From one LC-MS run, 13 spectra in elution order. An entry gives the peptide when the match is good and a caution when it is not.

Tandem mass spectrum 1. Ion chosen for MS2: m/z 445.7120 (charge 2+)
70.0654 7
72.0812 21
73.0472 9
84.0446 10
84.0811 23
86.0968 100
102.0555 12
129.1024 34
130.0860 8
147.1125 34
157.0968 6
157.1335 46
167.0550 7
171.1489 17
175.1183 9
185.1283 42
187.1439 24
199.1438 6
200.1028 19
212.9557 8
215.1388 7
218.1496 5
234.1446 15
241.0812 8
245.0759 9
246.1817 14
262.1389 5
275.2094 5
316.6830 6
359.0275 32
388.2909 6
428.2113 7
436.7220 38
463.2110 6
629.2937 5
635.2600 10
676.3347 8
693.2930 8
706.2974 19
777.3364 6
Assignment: LAAGDNN[Deamidated]SK
Confidence: 0.65
Other possibilities: LAAGDN[Deamidated]NSK (0.35)
Positional isomers that this scan does not fully resolve.
Protein match: Ras GTPase-activating-like protein IQGAP1 (IQGAP1, A0A3Q1MIB0)
Protein positions: 676-684
Fragment ions for the leading candidate:
K-NH3 immonium	84.0811
L/I immonium	86.0968
y1-H2O	129.1024
y1-NH3	130.0860
y1	147.1125
a2	157.1335
b2	185.1283
internal AAG	200.1028
y2	234.1446
b5	428.2113
y4	463.2110
y6	635.2600
y7	706.2974
y8	777.3364

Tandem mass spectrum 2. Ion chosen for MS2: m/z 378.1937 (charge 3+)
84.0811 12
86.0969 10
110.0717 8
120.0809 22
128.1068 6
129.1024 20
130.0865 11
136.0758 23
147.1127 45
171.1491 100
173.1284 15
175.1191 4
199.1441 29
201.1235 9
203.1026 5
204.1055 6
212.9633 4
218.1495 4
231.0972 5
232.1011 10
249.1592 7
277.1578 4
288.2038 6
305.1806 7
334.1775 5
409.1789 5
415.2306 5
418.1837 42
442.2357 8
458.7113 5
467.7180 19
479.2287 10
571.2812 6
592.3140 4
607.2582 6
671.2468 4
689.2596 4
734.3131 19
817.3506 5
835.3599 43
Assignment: VVVTM[Dioxidation]EHSAK
Confidence: 0.90
Calculated mass: 1131.5594 Da
Mass error: -0.1 ppm
Bonds covered: 8 of 9
Protein match: Succinyl-CoA:3-ketoacid-coenzyme A transferase (OXCT1, A0A3Q1LIX4)
Protein positions: 437-446
Fragment ions:
K-NH3 immonium	84.0811
H immonium	110.0717
y1-H2O	129.1024
y1-NH3	130.0865
y1	147.1127
a2	171.1491
b2	199.1441
y2-NH3	201.1235
y2	218.1495
y3	305.1806
y7-H2O²⁺	409.1789
y7²⁺	418.1837
y4	442.2357
y8-H2O²⁺	458.7113
y8²⁺	467.7180
y5	571.2812
y6	734.3131
y7-H2O	817.3506
y7	835.3599

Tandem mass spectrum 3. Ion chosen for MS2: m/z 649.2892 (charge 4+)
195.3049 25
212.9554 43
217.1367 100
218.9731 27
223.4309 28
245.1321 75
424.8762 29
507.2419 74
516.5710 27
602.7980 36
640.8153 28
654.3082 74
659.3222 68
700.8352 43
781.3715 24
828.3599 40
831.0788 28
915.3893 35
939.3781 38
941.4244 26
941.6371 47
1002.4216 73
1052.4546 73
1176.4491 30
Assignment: LKDELHHSGWNTC[Propionamide]SSC[Propionamide]FGDSTK
Confidence: 0.90
Calculated mass: 2593.1326 Da
Mass error: -1.9 ppm
Bonds covered: 6 of 21
Protein match: Methanethiol oxidase (SELENBP1, Q2KJ32)
Protein positions: 68-89
Fragment ions:
y5	507.2419
y6	654.3082
b11²⁺	659.3222
b12-H2O²⁺	700.8352
y7	828.3599
y8	915.3893
y9	1002.4216

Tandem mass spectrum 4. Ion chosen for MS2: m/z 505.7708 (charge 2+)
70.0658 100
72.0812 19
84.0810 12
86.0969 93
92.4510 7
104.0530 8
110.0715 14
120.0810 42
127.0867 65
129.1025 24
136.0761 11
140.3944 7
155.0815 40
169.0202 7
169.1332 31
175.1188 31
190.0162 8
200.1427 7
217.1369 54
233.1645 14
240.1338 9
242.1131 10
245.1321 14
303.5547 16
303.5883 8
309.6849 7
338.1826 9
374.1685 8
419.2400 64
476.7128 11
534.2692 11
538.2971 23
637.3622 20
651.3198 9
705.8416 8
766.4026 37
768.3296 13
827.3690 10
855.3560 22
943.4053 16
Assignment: IMEVTVYR
Confidence: 0.98
Calculated mass: 1009.5267 Da
Mass error: +0.4 ppm
Bonds covered: 5 of 7
Protein match: Transmembrane glycoprotein NMB (GPNMB, A0AAA9T0T2)
Protein positions: 229-236
Fragment ions:
V immonium	72.0812
L/I immonium	86.0969
M immonium	104.0530
Y immonium	136.0761
y1	175.1188
a2	217.1369
b2	245.1321
y2	338.1826
b3	374.1685
y3-H2O	419.2400
y4	538.2971
y5	637.3622
y6	766.4026

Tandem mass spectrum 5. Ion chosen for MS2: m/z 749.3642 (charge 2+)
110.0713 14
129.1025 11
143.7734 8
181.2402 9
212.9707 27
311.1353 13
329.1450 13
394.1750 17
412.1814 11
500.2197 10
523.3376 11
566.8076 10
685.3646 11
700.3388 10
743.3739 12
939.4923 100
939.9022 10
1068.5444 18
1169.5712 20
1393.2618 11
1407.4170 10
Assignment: EAQTEPVLEYYR
Confidence: 0.90
Calculated mass: 1496.7147 Da
Mass error: -0.6 ppm
Bonds covered: 4 of 11
Protein match: GTP:AMP phosphotransferase AK3, mitochondrial (AK3, P08760)
Protein positions: 177-188
Fragment ions:
b3-H2O	311.1353
b3	329.1450
b4-H2O	412.1814
y5	743.3739
y7	939.4923
y8	1068.5444
y9	1169.5712

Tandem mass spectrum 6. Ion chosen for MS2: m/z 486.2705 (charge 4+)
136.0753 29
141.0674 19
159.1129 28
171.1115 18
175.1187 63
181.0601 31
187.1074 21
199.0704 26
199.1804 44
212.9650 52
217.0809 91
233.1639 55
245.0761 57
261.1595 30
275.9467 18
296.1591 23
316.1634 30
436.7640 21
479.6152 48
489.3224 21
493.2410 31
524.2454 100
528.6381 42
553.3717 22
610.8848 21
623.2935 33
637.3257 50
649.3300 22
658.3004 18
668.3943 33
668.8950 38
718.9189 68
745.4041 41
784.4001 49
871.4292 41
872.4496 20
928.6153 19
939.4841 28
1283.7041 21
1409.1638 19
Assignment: DELFTDDKARHLLVLR at M+1
Confidence: 0.99
Calculated mass: 1940.0480 Da
Bonds covered: 8 of 15
Protein match: Carnitine O-palmitoyltransferase 2, mitochondrial (CPT2, Q2KJB7)
Protein positions: 232-247
Fragment ions:
y1	175.1187
a2	217.0809
b2	245.0761
y12³⁺	479.6152
y8²⁺	489.3224
y13³⁺	528.6381
y9²⁺	553.3717
y10²⁺	610.8848
y11²⁺	668.3943
y11²⁺+i	668.8950
y12²⁺	718.9189

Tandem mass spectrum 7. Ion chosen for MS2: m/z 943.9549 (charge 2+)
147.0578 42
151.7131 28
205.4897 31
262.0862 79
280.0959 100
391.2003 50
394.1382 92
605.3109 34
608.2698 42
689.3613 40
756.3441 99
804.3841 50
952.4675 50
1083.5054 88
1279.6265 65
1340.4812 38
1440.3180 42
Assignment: YIC[Propionamide]PHAPVMPVTLNM[Oxidation]N
Confidence: 0.90
Calculated mass: 1885.8889 Da
Mass error: +3.4 ppm
Bonds covered: 6 of 15
Fragment ions:
y2-H2O	262.0862
y2	280.0959
y3	394.1382
y5	608.2698
b6	756.3441
y7	804.3841
b8	952.4675
b9	1083.5054
b11	1279.6265

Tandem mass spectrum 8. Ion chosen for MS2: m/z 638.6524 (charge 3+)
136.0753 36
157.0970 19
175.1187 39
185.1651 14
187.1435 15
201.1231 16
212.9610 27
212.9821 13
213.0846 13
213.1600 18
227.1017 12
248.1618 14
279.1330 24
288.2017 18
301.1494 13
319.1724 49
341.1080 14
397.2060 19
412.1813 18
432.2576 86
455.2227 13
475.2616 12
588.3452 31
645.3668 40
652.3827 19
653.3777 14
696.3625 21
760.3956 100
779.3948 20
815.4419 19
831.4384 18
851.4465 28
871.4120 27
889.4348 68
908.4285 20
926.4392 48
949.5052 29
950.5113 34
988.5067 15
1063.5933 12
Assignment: IGPEGLETEVEN[Deamidated]GGVLGSR
Confidence: 0.99
Calculated mass: 1912.9378 Da
Mass error: -1.3 ppm
Bonds covered: 10 of 18
Protein match: Pyruvate kinase (PKLR, A0AAA9SCU3)
Protein positions: 231-249
Fragment ions:
internal GV	157.0970
y1	175.1187
internal VL-CO	185.1651
internal VL	213.1600
internal PE	227.1017
y3	319.1724
b4	397.2060
y4	432.2576
y6	588.3452
y7	645.3668
b7	696.3625
y8	760.3956
b8-H2O	779.3948
y9	889.4348
b9-H2O	908.4285
b9	926.4392
y10	988.5067

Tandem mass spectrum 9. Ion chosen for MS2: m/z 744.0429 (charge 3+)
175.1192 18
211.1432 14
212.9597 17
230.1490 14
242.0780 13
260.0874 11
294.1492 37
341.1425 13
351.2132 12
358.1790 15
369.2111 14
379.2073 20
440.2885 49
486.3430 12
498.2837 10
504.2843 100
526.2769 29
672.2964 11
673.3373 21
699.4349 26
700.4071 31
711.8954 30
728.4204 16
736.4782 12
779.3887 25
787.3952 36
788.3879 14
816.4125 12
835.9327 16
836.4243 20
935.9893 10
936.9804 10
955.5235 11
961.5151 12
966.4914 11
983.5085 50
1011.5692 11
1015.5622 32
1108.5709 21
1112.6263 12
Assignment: DGSVSILGSDDATTC[Propionamide]HIVVLR at M+1
Confidence: 0.99
Calculated mass: 2228.1107 Da
Bonds covered: 10 of 20
Protein match: N-terminal asparagine amidase (NTAN1, A0A3Q1MLS7)
Protein positions: 151-171
Fragment ions:
y1	175.1192
b3-H2O	242.0780
b3	260.0874
b4-H2O	341.1425
y4	486.3430
y6	736.4782
y14²⁺	779.3887
b9	816.4125
y15²⁺	835.9327
y17²⁺	935.9893
y8	1011.5692
y9	1112.6263

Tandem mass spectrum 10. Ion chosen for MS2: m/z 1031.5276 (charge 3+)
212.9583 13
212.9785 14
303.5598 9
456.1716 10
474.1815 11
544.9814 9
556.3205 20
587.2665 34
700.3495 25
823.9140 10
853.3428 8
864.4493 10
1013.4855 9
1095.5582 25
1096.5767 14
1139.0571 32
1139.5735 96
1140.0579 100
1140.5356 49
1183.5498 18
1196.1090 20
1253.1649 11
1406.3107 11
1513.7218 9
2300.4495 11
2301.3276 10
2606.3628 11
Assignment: SGEEALIIPPDAVAVDC[Propionamide]KDPDEVVPVGQR at M+3
Confidence: 0.60
Fragment ions:
b5-H2O	456.1716
b5	474.1815
y5	556.3205
b6	587.2665
b7	700.3495
y21²⁺	1139.0571

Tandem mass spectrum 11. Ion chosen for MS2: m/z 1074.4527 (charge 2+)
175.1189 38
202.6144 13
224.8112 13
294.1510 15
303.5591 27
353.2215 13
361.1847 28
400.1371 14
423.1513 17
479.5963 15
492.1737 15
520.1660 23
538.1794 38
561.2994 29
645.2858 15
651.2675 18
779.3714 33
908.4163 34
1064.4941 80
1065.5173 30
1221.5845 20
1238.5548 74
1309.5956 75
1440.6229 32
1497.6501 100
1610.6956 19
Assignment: N[Deamidated]GSYDIGMAC[Propionamide]GVESMSLADR
Confidence: 0.95
Calculated mass: 2146.8969 Da
Mass error: -2.8 ppm
Bonds covered: 12 of 19
Protein match: Acetyl-CoA acyltransferase 1 (ACAA1, Q3ZC41)
Protein positions: 139-158
Fragment ions:
y1	175.1189
y3	361.1847
b4	423.1513
b5-H2O	520.1660
b5	538.1794
y5	561.2994
b6	651.2675
y7	779.3714
y8	908.4163
y10	1064.4941
y11	1238.5548
y12	1309.5956
y13	1440.6229
y14	1497.6501

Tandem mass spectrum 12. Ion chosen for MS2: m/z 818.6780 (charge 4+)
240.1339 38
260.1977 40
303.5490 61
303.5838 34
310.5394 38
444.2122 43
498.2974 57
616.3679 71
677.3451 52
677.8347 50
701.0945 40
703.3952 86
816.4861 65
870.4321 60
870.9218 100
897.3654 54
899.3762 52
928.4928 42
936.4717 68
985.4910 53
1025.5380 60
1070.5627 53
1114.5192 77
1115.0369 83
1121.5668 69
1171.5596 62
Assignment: RFPEHTIMAGNVVTGEMVEELILSGADIIK at M+2
Confidence: 0.85
Other possibilities: RFPEHTIMAGN[Deamidated]VVTGEMVEELILSGADIIK at M+1 (0.05)
Either deamidation, or the instrument picked a heavier isotope.
Calculated mass: 3268.6836 Da
Bonds covered: 8 of 29
Fragment ions for the leading candidate:
y2	260.1977
y6	616.3679
b12²⁺	677.3451
y7	703.3952
y8	816.4861
b16²⁺	870.4321
b18²⁺	985.4910
b20²⁺	1114.5192

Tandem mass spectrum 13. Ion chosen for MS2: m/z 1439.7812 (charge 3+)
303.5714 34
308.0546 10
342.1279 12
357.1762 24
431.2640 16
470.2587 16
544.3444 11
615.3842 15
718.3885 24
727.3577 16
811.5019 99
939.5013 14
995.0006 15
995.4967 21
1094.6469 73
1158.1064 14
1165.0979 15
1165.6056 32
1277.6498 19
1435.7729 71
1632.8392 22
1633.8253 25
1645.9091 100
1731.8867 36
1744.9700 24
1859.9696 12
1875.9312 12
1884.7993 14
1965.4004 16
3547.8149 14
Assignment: VNLSQDLEHQLQNIVQELNLEIVPIPEDPSVPVALNLGK at M+2
Confidence: 0.85
Calculated mass: 4314.3111 Da
Bonds covered: 14 of 38
Protein match: ATP-dependent RNA helicase A (DHX9, Q28141)
Protein positions: 273-311
Fragment ions:
internal PED	342.1279
internal QDL	357.1762
y4	431.2640
internal IVQE	470.2587
y5	544.3444
y6	615.3842
y14²⁺	718.3885
y8	811.5019
b17²⁺	995.0006
b17²⁺+i	995.4967
y11	1094.6469
b20²⁺	1165.0979
b20²⁺+i	1165.6056
b11	1277.6498
y14	1435.7729
b14	1632.8392
y16	1645.9091
b15	1731.8867
y17	1744.9700
b16	1859.9696

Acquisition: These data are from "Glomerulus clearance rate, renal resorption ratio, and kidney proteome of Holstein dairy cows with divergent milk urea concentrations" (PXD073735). Sample origin: Bos taurus. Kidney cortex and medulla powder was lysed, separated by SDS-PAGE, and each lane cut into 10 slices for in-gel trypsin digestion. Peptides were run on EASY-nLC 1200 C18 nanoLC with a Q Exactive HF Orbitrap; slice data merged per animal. Sample details: strain: German Holstein; material: kidney cortex and medulla; medium: total mixed ration, 15% crude protein. Digestion was done with trypsin. Measured on Q Exactive HF.